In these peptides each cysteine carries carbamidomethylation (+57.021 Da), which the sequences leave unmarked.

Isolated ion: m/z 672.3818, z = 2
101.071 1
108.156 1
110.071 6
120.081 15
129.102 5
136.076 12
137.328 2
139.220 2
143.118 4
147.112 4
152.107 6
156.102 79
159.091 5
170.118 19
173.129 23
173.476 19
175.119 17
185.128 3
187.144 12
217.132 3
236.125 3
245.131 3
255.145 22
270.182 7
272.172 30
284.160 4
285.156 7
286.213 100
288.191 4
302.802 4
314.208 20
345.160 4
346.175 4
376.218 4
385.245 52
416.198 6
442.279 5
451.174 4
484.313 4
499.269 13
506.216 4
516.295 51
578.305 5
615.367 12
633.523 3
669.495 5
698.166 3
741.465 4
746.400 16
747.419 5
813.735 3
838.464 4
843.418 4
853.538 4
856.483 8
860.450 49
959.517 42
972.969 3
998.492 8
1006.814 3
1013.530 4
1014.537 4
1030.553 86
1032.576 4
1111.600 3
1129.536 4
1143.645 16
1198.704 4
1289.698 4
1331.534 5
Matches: {"K[Lactyl]LAVNMVPFPR": "75%"}
Ions assigned:
y1 +R	175.119
y2 +P	272.172
y4 +PF	516.295
y5 +V	615.367
y6 +M	746.400
y7 +N	860.450
y8 +V	959.517
y9 +A	1030.553
y10 +L	1143.645
b2 +K[Lactyl]L	314.208
b3 +A	385.245
b4 +V	484.313
y2-17	255.145
y4-17	499.269
y7-17	843.418
y9-17	1013.530
a1	173.129
a2	286.213
int. LA	185.128
int. PF-28	217.132
int. PF	245.131
int. AVN	285.156
int. VNM	345.160
int. AVNM	416.198
immonium F	120.081
y9-17 iso1	1014.537

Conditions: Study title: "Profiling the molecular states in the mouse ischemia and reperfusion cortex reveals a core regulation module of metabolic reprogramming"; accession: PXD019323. Sample organism: Mus musculus. Brain tissue lysed in 8 M urea, reduced, alkylated, trypsin digested; lactylpeptides enriched with pan anti-lactyllysine antibody beads; nanoLC (EASY-nLC 1000, 15 cm C18) on Q Exactive Plus, DDA top 12. The proteins had been digested by trypsin. Run on Q Exactive Plus, fragmented with HCD.